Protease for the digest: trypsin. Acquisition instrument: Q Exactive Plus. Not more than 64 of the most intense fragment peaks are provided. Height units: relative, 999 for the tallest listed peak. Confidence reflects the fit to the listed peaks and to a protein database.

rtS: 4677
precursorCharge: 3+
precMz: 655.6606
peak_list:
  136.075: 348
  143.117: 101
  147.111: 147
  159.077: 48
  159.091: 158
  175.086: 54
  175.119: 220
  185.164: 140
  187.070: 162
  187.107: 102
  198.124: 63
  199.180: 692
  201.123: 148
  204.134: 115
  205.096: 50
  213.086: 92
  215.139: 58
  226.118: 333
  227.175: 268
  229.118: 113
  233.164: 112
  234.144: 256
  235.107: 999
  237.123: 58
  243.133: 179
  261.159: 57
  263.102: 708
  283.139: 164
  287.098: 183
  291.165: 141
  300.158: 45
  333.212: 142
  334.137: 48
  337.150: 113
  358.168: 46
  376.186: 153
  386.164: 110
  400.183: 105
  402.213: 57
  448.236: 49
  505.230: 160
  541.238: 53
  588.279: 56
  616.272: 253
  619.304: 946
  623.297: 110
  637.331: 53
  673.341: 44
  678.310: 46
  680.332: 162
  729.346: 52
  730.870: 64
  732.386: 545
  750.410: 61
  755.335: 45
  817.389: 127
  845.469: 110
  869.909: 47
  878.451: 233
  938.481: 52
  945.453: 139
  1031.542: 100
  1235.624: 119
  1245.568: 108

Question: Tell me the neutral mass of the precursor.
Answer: Taking the proton mass 1.00728 off the m/z and then multiplying by 3 gives 1963.960 Da.

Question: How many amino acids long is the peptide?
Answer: 18 residues in total.

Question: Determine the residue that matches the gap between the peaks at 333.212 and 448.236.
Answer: The peaks are 115.024 apart, matching aspartate (D) with residue mass 115.027.

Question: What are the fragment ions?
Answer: 235.11 a(2) | 619.30 y(6) | 263.10 b(2) | 199.18 LL-CO internal | 732.39 y(7) | 226.12 PQ internal | 227.18 LL internal | 234.14 y(2) | 616.27 PQGFGE internal | 287.10 GND internal | 243.13 LE internal | 283.14 PQG internal | 187.07 GE internal | 505.23 b(4) | 376.19 b(3) | 147.11 y(1) | 333.21 y(3) | 1235.62 y(12) | 233.16 FL-CO internal | 845.47 y(8) | 386.16 GNDV internal | 400.18 LGND internal | 187.11 VS internal | 1031.54 y(10) | 730.87 y(14)++ | 198.12 PQ-CO internal | 215.14 LE-CO internal | 261.16 FL internal | 205.10 GF internal | 448.24 y(4) | 159.08 GE-CO internal | 334.14 FGE internal | 673.34 y(13)-H2O++

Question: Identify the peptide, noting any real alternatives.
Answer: DFLEPQGFGELLGNDVSK, 99%

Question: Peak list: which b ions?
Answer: b2, b3 and b4.